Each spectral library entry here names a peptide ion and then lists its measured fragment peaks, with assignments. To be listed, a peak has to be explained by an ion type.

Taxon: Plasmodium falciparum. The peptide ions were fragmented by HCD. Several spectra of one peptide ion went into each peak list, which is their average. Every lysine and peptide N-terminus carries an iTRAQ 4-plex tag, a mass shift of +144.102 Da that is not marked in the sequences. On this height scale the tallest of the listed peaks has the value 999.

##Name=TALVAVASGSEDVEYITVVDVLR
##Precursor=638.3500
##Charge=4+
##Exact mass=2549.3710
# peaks
1. Masse 136.073 Int. 357 <imm Y>
2. Masse 143.115 Int. 21 <VA-CO internal>
3. Masse 145.058 Int. 36 <SG internal>
4. Masse 158.089 Int. 33 <y1-NH3>
5. Masse 159.073 Int. 22 <AS internal>
6. Masse 171.109 Int. 23 <VA internal>
7. Masse 173.124 Int. 111 <TV-CO internal>
8. Masse 175.115 Int. 208 <y1>
9. Masse 185.161 Int. 19 <LV-CO internal>
10. Masse 187.104 Int. 83 <DV-CO internal>
11. Masse 197.124 Int. 24 <IT-H2O internal>
12. Masse 199.067 Int. 41 <SE-H2O internal>
13. Masse 201.119 Int. 76 <TV internal>
14. Masse 213.155 Int. 19 <LV internal>
15. Masse 214.077 Int. 29 <SGS-H2O internal>
16. Masse 215.098 Int. 85 <DV internal>
17. Masse 215.134 Int. 21 <IT internal>
18. Masse 217.077 Int. 46 <SE internal>
19. Masse 227.061 Int. 21 <ED-H2O internal>
20. Masse 229.113 Int. 40 <VE internal>
21. Masse 232.088 Int. 22 <SGS internal>
22. Masse 245.072 Int. 50 <ED internal>
23. Masse 246.152 Int. 35 <b1>
24. Masse 265.113 Int. 26 <EY-CO internal>
25. Masse 271.171 Int. 78 <y2-NH3>
26. Masse 288.197 Int. 45 <y2>
27. Masse 293.107 Int. 27 <EY internal>
28. Masse 314.092 Int. 28 <SED-H2O internal>
29. Masse 314.164 Int. 75 <VVD internal>
30. Masse 317.188 Int. 123 <b2>
31. Masse 332.102 Int. 81 <SED internal>
32. Masse 344.139 Int. 44 <EDV internal>
33. Masse 360.184 Int. 30 <YIT-H2O internal>
34. Masse 370.237 Int. 21 <y3-NH3>
35. Masse 378.195 Int. 19 <YIT internal>
36. Masse 387.264 Int. 329 <y3>
37. Masse 389.123 Int. 51 <GSED internal>
38. Masse 402.276 Int. 162 <a3>
39. Masse 415.211 Int. 44 <TVVD internal>
40. Masse 430.270 Int. 520 <b3>
41. Masse 485.263 Int. 24 <y4-NH3>
42. Masse 501.343 Int. 70 <a4>
43. Masse 502.290 Int. 184 <y4>
44. Masse 529.338 Int. 602 <b4>
45. Masse 572.380 Int. 19 <a5>
46. Masse 600.374 Int. 999 <b5>
47. Masse 601.362 Int. 410 <y5>
48. Masse 671.447 Int. 27 <a6>
49. Masse 699.442 Int. 280 <b6>
50. Masse 700.428 Int. 233 <y6>
51. Masse 770.479 Int. 89 <b7>
52. Masse 801.472 Int. 479 <y7>
53. Masse 857.509 Int. 22 <b8>
54. Masse 896.530 Int. 20 <b9-H2O>
55. Masse 1077.617 Int. 104 <y9>
56. Masse 1206.660 Int. 76 <y10>
57. Masse 1245.632 Int. 25 <b12>
$$$$
Estimated probability: 0.99

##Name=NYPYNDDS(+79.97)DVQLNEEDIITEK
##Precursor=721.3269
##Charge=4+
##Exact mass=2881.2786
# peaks
1. Masse 101.072 Int. 132 <imm Q>
2. Masse 102.055 Int. 184 <imm E>
3. Masse 136.076 Int. 539 <imm Y>
4. Masse 145.109 Int. 137 <cleaved tag>
5. Masse 187.145 Int. 45 <IT-CO internal>
6. Masse 197.130 Int. 64 <IT-H2O internal>
7. Masse 200.141 Int. 77 <VQ-CO internal>
8. Masse 201.124 Int. 94 <DI-CO internal>
9. Masse 202.083 Int. 65 <ND-CO internal>
10. Masse 215.140 Int. 87 <IT internal>
11. Masse 216.098 Int. 87 <NE-CO internal>
12. Masse 226.083 Int. 127 <NE-H2O internal>
13. Masse 227.067 Int. 61 <ED-H2O internal>
14. Masse 228.135 Int. 187 <VQ internal>
15. Masse 229.119 Int. 92 <DI internal>
16. Masse 230.079 Int. 130 <ND internal>
17. Masse 244.094 Int. 201 <NE internal>
18. Masse 245.078 Int. 100 <ED internal>
19. Masse 259.154 Int. 102 <b1>
20. Masse 261.157 Int. 75 <y3^2+>
21. Masse 291.216 Int. 817 <y1>
22. Masse 343.162 Int. 46 <DVQ internal>
23. Masse 355.126 Int. 44 <NEE-H2O internal>
24. Masse 357.178 Int. 59 <LNE internal>
25. Masse 373.138 Int. 48 <NEE internal>
26. Masse 402.250 Int. 168 <y2-H2O>
27. Masse 420.260 Int. 350 <y2>
28. Masse 422.217 Int. 335 <b2>
29. Masse 488.164 Int. 93 <NEED internal>
30. Masse 503.295 Int. 51 <y3-H2O>
31. Masse 521.308 Int. 999 <y3>
32. Masse 616.381 Int. 88 <y4-H2O>
33. Masse 634.393 Int. 382 <y4>
34. Masse 654.340 Int. 54 <a4>
35. Masse 682.333 Int. 201 <b4>
36. Masse 729.391 Int. 97 <y11-H2O^2+>
37. Masse 729.468 Int. 44 <y5-H2O>
38. Masse 747.478 Int. 60 <y5>
39. Masse 796.377 Int. 162 <b5>
40. Masse 862.506 Int. 76 <y6>
41. Masse 911.405 Int. 116 <b6>
42. Masse 1026.438 Int. 43 <b7>
43. Masse 1210.482 Int. 150 <b9-H3PO4>
44. Masse 1437.603 Int. 67 <b11-H3PO4>
$$$$
Estimated probability: 0.99

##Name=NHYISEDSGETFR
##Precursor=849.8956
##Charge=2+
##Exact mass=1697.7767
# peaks
1. Masse 110.072 Int. 239 <imm H>
2. Masse 136.076 Int. 76 <imm Y>
3. Masse 145.109 Int. 225 <cleaved tag>
4. Masse 158.093 Int. 62 <y1-NH3>
5. Masse 175.120 Int. 348 <y1>
6. Masse 231.159 Int. 86 <a1>
7. Masse 259.153 Int. 473 <b1>
8. Masse 273.135 Int. 128 <HY-CO internal>
9. Masse 274.104 Int. 22 <SGE internal>
10. Masse 301.130 Int. 151 <HY internal>
11. Masse 305.162 Int. 78 <y2-NH3>
12. Masse 322.188 Int. 80 <y2>
13. Masse 368.218 Int. 226 <a2>
14. Masse 379.186 Int. 136 <b2-NH3>
15. Masse 396.213 Int. 526 <b2>
16. Masse 406.210 Int. 61 <y3-NH3>
17. Masse 423.236 Int. 196 <y3>
18. Masse 531.281 Int. 239 <a3>
19. Masse 542.251 Int. 126 <b3-NH3>
20. Masse 559.277 Int. 401 <b3>
21. Masse 609.301 Int. 74 <y5>
22. Masse 644.366 Int. 38 <a4>
23. Masse 655.333 Int. 36 <b4-NH3>
24. Masse 672.360 Int. 165 <b4>
25. Masse 678.322 Int. 51 <y6-H2O>
26. Masse 696.333 Int. 999 <y6>
27. Masse 720.826 Int. 63 <y12^2+>
28. Masse 741.382 Int. 51 <b5-H2O>
29. Masse 811.362 Int. 252 <y7>
30. Masse 841.384 Int. 180 <prec-NH3^2+>
31. Masse 888.435 Int. 19 <b6>
32. Masse 922.394 Int. 27 <y8-H2O>
33. Masse 940.401 Int. 139 <y8>
34. Masse 1003.463 Int. 66 <b7>
35. Masse 1027.436 Int. 901 <y9>
36. Masse 1122.511 Int. 66 <y10-H2O>
37. Masse 1140.520 Int. 769 <y10>
38. Masse 1303.582 Int. 480 <y11>
39. Masse 1440.643 Int. 208 <y12>
$$$$
Estimated probability: 0.99